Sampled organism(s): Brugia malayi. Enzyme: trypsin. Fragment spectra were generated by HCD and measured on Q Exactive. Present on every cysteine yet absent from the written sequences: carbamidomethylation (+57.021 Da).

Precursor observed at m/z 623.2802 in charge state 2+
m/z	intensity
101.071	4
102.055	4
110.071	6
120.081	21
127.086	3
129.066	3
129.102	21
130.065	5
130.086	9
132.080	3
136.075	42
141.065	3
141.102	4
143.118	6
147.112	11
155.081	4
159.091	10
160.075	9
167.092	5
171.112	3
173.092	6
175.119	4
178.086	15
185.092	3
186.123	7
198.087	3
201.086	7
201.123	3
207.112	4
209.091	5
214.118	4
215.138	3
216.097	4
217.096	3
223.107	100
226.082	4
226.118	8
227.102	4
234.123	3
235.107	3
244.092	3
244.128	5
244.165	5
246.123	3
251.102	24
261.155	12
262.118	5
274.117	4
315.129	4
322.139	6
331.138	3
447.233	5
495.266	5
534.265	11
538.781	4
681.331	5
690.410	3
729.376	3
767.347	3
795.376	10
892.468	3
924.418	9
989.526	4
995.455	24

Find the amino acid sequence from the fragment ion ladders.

Neutral mass 1244.546 Da (precursor m/z 623.2802, 2+).

Take water plus a proton (19.018) as the start and read the y series from the C-terminus:
y1 147.112: +128.094 = K
y2 261.155: +114.043 = N
y3 447.233: +186.078 = W
y4 534.265: +87.032 = S
y5 681.331: +147.066 = F
y6 795.376: +114.045 = N
y7 924.418: +129.042 = E
y8 995.455: +71.037 = A
From the final y ion to the full peptide (MH+): 250.10 = maybe S + Y; order not shown

b series read N-terminus first; origin at a proton (1.007):
b2 251.102: +250.095 = maybe S + Y; order not shown
b3 322.139: +71.037 = A

Combined: (250.095 Da)AENFSWNK. These steps give only the mass of each gap.

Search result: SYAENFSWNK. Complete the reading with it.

250.095 = SY (calculated 250.095)
Whole peptide: calculated 1244.546 Da, measured 1244.546.

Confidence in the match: almost certain, 99%
Ions assigned: a2 (223.107), imm Y (136.075), y8 (995.455), b2 (251.102), imm F (120.081), y1-H2O (129.102), y2 (261.155), y1 (147.112), y4 (534.265), imm W (159.091), y6 (795.376), y1-NH3 (130.086), y7 (924.418), int(AE) (201.086), b3 (322.139), int(AE-CO) (173.092), int(NF) (262.118), y5 (681.331), y3 (447.233), y2-NH3 (244.128), imm E (102.055), int(EN-H2O) (226.082), int(EN-CO) (216.097), int(AEN) (315.129), int(SW) (274.117), int(YA-CO) (207.112), int(NF-CO) (234.123), int(EN) (244.092), int(YA) (235.107), int(SW-CO) (246.123)